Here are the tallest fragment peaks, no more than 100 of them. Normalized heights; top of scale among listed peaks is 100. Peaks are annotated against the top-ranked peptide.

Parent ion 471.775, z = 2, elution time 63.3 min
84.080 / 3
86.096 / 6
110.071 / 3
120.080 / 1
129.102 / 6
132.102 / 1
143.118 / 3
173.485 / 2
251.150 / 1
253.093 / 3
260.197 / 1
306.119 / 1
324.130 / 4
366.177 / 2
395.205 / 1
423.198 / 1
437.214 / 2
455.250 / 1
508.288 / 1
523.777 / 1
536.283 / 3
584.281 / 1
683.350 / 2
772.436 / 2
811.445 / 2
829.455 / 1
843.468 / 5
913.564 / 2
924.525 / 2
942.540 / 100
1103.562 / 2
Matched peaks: 132.10: y1 +L, 260.20: y2 +K, 772.44: y6, 843.47: y7 +A, 423.20: b4, 536.28: b5 +L, 683.35: b6 +F, 811.45: b7 +K, 143.12: a2, 395.21: a4, 508.29: a5, 942.54: parent, 84.08: K-NH3 immonium, 86.10: L/I immonium, 110.07: H immonium, 120.08: F immonium
Proposed sequence: VADHLFKL - very strong, 99%
Modified residues: none
Chemical formula: C45H71N11O11
Intensity explained: 82%
Bonds covered: 6 of 7
Protein: Alanyl-tRNA editing protein Aarsd1 (AARSD1, Q9BTE6)
Protein positions: 118-125
Taxon: Homo sapiens

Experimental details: Sample organism: Homo sapiens. Experimental condition: run type: fraction series; strain: SK-N-MC expressing HLA-A*02:01; material: cells; health: Ewing sarcoma; treatment: untreated; extract: HLA class I peptides (bb7.2 immunoprecipitation); fraction: 5. Prep note: protease digestion skipped. Mass spectrometer used: Orbitrap Fusion.